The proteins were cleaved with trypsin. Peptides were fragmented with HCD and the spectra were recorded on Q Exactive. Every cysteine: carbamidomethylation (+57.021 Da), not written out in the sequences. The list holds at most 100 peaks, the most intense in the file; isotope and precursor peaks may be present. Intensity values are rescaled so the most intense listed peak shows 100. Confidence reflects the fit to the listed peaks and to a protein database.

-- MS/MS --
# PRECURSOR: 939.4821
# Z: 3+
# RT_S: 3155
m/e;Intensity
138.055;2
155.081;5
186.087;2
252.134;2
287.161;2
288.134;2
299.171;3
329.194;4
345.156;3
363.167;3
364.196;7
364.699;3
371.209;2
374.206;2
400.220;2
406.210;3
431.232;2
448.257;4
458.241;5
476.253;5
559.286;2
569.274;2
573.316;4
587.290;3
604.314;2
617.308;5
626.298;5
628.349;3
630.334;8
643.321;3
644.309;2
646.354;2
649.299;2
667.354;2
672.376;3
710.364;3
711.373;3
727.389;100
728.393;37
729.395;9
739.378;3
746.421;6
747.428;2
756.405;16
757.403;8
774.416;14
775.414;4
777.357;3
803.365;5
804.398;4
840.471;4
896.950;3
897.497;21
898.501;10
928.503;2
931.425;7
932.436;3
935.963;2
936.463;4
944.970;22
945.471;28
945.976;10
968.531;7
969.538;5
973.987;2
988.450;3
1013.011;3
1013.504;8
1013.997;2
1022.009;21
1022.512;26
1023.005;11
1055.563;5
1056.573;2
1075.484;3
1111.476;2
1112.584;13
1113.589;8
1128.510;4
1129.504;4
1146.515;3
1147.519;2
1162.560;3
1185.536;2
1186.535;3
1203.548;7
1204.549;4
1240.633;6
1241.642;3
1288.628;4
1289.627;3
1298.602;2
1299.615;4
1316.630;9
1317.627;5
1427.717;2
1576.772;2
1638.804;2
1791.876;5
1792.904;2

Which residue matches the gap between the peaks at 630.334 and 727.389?
The peaks are 97.055 apart, matching proline (P) with residue mass 97.053.

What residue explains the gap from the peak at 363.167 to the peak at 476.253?
With a residue mass of 113.084, leucine or isoleucine (L/I) matches the gap of 113.086.

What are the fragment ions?
155.08 -> int. PG; 186.09 -> int. QG; 252.13 -> int. PGP; 287.16 -> y5++; 288.13 -> b3-H2O+; 299.17 -> int. GLQ; 329.19 -> y3+; 345.16 -> b4-H2O+; 363.17 -> b4+; 364.20 -> y7++; 364.70 -> y7++ isotope; 400.22 -> int. TGLQ; 406.21 -> int. PGPPG; 448.26 -> a5+; 458.24 -> b5-H2O+; 476.25 -> b5+; 573.32 -> y5+; 587.29 -> b6-NH3+; 604.31 -> b6+; 630.33 -> y6+; 643.32 -> b7-H2O+; 644.31 -> b7-NH3+; 710.36 -> y7-NH3+; 727.39 -> y7+; 728.39 -> y7+ isotope; 729.40 -> y7+ 2nd isotope; 746.42 -> a8+; 747.43 -> a8+ isotope; 756.41 -> b8-H2O+; 757.40 -> b8-H2O+ isotope; 774.42 -> b8+; 775.41 -> b8+ isotope; 840.47 -> y8+; 897.50 -> y9+; 898.50 -> y9+ isotope; 935.96 -> y20-H2O++; 936.46 -> y20-NH3++; 944.97 -> y20++; 945.47 -> y20++ isotope; 945.98 -> y20++ 2nd isotope; 968.53 -> y10+; 969.54 -> y10+ isotope; 1013.01 -> y22-H2O++; 1013.50 -> y22-NH3++; 1014.00 -> y22-NH3++ isotope; 1022.01 -> y22++; 1022.51 -> y22++ isotope; 1023.01 -> y22++ 2nd isotope; 1055.56 -> y11+; 1056.57 -> y11+ isotope; 1112.58 -> y12+; 1113.59 -> y12+ isotope; 1240.63 -> y13+; 1241.64 -> y13+ isotope; 1576.77 -> b17+; 1791.88 -> y19+

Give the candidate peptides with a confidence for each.
GFTGLQGLPGPPGPNGEQGSAGIPGPFGPR (confidence 0.99)

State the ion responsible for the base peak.
For m/z 727.389, the assignment is y7+: the last 7 residues (PGPFGPR), charge 1+.

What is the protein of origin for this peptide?
Collagen alpha-2(V) chain (Col5a2, Q3U962), residues 1144 to 1173.